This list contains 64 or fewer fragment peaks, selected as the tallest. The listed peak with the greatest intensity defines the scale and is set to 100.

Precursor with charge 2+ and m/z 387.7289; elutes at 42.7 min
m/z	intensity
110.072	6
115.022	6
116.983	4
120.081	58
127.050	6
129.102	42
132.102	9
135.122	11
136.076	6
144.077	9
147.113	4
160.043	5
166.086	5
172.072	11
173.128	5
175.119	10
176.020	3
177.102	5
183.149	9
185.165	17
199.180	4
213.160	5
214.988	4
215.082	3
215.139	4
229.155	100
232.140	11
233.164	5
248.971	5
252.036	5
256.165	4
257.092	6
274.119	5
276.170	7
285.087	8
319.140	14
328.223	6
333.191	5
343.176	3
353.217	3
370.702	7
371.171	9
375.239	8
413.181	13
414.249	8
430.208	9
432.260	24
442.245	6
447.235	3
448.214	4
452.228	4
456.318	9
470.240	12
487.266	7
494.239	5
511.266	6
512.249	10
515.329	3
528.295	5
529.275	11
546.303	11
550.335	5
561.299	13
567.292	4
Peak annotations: {"y1 +L": 132.102, "y2 +P": 229.155, "y3 +V": 328.223, "y4 +K": 456.318, "b2 +NG": 172.072, "b3 +F": 319.140, "b4 +K": 447.235, "b5 +V": 546.303, "b4-NH3": 430.208, "b5-H2O": 528.295, "b5-NH3": 529.275, "a2": 144.077, "internal FK": 276.170, "internal GFK": 333.191, "internal FKV": 375.239, "internal GFKV": 432.260, "immonium F": 120.081}
Top candidate: NGFKVPL 95%
Modifications: none
Calculated monoisotopic mass: 773.4436 Da
Error: -0.4 ppm
Backbone bonds with an ion: 5 of 6
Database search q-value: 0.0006
Cleavage: one end was not made by the enzyme
Order not shown by the fragments: N1-G2

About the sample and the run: The sample is from Mus musculus. The sample: treatment: pulsed SILAC heavy lysine diet. The sample was digested using trypsin. Fragmentation technique: HCD.